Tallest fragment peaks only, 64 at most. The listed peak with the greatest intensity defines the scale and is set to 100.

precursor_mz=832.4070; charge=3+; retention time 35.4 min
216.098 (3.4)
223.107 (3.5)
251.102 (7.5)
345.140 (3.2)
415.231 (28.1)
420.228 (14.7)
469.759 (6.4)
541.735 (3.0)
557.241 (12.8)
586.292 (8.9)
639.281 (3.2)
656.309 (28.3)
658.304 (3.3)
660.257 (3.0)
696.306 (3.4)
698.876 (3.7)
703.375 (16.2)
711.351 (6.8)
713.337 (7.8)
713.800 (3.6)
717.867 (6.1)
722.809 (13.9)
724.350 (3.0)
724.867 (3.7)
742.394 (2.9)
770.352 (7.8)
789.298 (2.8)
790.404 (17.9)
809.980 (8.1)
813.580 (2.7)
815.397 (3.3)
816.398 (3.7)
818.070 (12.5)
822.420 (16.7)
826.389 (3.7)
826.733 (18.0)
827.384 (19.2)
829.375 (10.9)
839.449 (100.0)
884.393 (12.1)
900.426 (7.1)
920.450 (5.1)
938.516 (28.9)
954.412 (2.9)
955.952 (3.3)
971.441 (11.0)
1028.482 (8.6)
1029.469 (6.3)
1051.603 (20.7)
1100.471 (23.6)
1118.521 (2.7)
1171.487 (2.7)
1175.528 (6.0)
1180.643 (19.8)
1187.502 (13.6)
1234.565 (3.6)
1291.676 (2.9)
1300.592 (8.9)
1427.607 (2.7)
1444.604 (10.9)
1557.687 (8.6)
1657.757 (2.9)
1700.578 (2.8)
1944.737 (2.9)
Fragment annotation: y6 (586.292); y7 (742.394); y8 (839.449); y8++ (420.228); y9 (938.516); y9++ (469.759); y10 (1051.603); y11 (1180.643); y19++ (920.450); b4 (557.241); b5 (656.309); b6 (713.337); b7 (770.352); b8 (827.384); b9 (884.393); b10 (971.441); b11 (1100.471); b12 (1187.502); b14 (1444.604); b14++ (722.809); b15 (1557.687); y8-NH3 (822.420); y12-NH3 (1291.676); b5-NH3 (639.281); b6-NH3 (696.306); b10-NH3 (954.412); b11-H2O++ (541.735); b14-H2O++ (713.800); prec-H2O+++ (826.389); prec-NH3+++ (826.733); internal-SQ (216.098); internal-ESQ (345.140)
Putative peptide: (carb)-QRNDVGGGGSESQELVPRPGGNNK (prob. 0.99)
Modified residues: carbamylation on the N-terminus | Chemical formula: C99H163N37O39 | Theoretical neutral mass: 2494.1909 Da | Explained intensity: 68% | Bond coverage: 15 of 23 | Taxon: Homo sapiens | Stretches of unproven order: Q1-D4, P19-K24

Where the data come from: The material is from Homo sapiens. Sample details: strain: U2OS; treatment: hydroxyurea; time: 2 h; extract: His10-SUMO-2 conjugate purification (denaturing). The proteins had been digested by trypsin. How were the ions fragmented? By HCD.